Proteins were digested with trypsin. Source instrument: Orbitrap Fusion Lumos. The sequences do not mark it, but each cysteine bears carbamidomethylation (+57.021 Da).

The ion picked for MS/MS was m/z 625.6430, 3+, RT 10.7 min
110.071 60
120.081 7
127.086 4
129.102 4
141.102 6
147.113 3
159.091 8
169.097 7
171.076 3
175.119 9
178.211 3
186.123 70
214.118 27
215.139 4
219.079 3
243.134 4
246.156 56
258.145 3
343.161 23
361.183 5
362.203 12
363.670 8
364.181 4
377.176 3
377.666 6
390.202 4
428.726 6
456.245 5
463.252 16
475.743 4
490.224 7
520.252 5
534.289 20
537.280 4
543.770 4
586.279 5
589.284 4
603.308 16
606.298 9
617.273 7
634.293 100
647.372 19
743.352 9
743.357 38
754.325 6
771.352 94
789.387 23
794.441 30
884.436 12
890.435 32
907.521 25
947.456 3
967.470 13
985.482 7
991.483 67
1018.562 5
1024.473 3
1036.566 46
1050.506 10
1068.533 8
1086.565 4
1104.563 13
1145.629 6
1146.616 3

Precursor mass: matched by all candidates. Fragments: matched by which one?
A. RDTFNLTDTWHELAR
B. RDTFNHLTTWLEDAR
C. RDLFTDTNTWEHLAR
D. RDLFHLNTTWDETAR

The peptide is RDTFNHLTTWLEDAR (B).

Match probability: 0.99
Interpreted peaks: imm H = 110.071, imm F = 120.081, imm W = 159.091, y1 = 175.119, internal LT = 215.139, internal LE = 243.134, y2 = 246.156, y3 = 361.183, b6-H2O(2+) = 377.176, b6-NH3(2+) = 377.666, y4 = 490.224, b4 = 520.252, b9(2+) = 543.770, y5-NH3 = 586.279, y5 = 603.308, a5 = 606.298, b5 = 634.293, y12-NH3(2+) = 743.357, b6-NH3 = 754.325, b6 = 771.352, y6 = 789.387, b7 = 884.436, y7 = 890.435, b8-H2O = 967.470, b8 = 985.482, y8 = 991.483, y9-H2O = 1086.565, y9 = 1104.563